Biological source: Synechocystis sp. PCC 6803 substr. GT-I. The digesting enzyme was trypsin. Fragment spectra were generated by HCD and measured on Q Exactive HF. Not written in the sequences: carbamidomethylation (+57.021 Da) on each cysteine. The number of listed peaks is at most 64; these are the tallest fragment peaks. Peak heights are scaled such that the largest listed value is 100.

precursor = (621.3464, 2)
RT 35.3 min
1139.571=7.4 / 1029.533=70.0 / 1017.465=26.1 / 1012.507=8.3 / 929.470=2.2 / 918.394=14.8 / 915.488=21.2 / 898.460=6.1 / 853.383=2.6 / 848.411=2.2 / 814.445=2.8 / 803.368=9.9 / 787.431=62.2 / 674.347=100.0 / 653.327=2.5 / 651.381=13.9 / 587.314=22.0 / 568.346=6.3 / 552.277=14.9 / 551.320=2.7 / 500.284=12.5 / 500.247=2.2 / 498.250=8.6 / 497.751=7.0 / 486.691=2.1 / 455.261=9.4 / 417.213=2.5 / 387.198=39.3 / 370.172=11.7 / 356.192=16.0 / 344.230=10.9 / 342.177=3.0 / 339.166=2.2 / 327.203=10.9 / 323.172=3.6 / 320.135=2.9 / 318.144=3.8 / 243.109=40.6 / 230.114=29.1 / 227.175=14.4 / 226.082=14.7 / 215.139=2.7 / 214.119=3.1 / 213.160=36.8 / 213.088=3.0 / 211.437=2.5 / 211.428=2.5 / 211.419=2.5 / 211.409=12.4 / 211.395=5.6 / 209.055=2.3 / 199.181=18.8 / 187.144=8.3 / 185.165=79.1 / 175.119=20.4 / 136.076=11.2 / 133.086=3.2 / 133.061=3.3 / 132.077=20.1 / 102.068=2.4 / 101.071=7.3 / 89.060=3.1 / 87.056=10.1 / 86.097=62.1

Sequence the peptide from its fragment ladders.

The precursor sits at m/z 621.3464 with charge 2+, so the neutral mass is 1240.678 Da.

The y-ion series, read from the C-terminus, with a start of 19.018 (water plus a proton):
y1 175.119: +156.101 = R
y3 387.198: +212.079 = possibly D + P
y4 500.284: +113.086 = L/I
y5 587.314: +87.030 = S
y6 674.347: +87.033 = S
y7 787.431: +113.084 = L/I
y8 915.488: +128.057 = Q
y9 1029.533: +114.045 = N
Between the last y ion and the whole peptide (MH+): 212.15 = possibly L/I + V

Starting from a proton (1.007), the b series reads from the N-terminus:
b2 213.160: +212.153 = possibly L/I + V
b3 327.203: +114.043 = N
b4 455.261: +128.058 = Q
b5 568.346: +113.085 = L/I

Partial sequence: <gap 212.153>NQLSSL<gap 212.079>R. L stands for leucine or isoleucine, which have the same mass.

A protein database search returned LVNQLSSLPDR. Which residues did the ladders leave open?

LV accounts for the 212.153 gap (calc. 212.152).
PD accounts for the 212.079 gap (calc. 212.080).
Its calculated mass is 1240.678 Da, and the precursor gives 1240.678.

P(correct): 99%
Explained peaks: 674.347 = y_6; 185.165 = a_2; 1029.533 = y_9; 787.431 = y_7; 86.097 = imm L/I; 243.109 = int. NQ; 387.198 = y_3; 213.160 = b_2; 587.314 = y_5; 915.488 = y_8; 175.119 = y_1; 356.192 = int. NQL; 500.284 = y_4; 370.172 = y_3-NH3; 327.203 = b_3; 87.056 = imm N; 455.261 = b_4; 1012.507 = y_9-NH3; 101.071 = imm Q; 568.346 = b_5; 898.460 = y_8-NH3; 214.119 = int. VN; 213.088 = int. PD; 342.177 = int. VNQ; 551.320 = b_5-NH3